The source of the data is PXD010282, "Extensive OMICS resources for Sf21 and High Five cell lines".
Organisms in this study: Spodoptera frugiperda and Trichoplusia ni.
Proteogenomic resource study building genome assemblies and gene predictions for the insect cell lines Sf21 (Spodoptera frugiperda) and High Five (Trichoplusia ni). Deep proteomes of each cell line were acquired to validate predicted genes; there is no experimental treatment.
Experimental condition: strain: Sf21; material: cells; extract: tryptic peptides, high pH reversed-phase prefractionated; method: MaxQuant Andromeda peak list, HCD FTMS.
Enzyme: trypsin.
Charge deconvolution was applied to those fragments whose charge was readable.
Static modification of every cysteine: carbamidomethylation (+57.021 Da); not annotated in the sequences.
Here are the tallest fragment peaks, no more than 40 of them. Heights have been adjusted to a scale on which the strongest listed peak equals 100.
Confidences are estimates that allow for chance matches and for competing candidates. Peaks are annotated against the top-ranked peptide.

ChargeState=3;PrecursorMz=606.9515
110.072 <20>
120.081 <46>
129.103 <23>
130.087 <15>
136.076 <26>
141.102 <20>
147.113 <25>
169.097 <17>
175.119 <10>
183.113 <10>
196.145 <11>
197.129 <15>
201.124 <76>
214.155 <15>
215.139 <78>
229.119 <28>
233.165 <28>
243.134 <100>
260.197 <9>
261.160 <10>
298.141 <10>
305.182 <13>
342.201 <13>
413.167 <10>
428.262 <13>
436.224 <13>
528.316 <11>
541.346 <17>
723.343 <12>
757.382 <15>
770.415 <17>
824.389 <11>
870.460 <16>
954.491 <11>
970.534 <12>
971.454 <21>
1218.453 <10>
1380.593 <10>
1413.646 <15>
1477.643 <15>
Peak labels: 147.113 -> y1; 260.197 -> y2; 1380.593 -> y11; 1477.643 -> y12; 243.134 -> b2; 342.201 -> b3; 129.103 -> y1-H2O; 130.087 -> y1-NH3; 1413.646 -> y12-CH4SO; 215.139 -> a2; 298.141 -> internal PAE; 413.167 -> internal PAED; 110.072 -> immonium H
Peptide candidates:
#1 LEVPAEDAM(ox)HEMW(kyn)LK (confidence 20%)
#2 LEVPAEDAMHEM(ox)W(kyn)LK (confidence 15%)
The doubt is over which residue is modified.
Precursor neutral mass: 1817.833 Da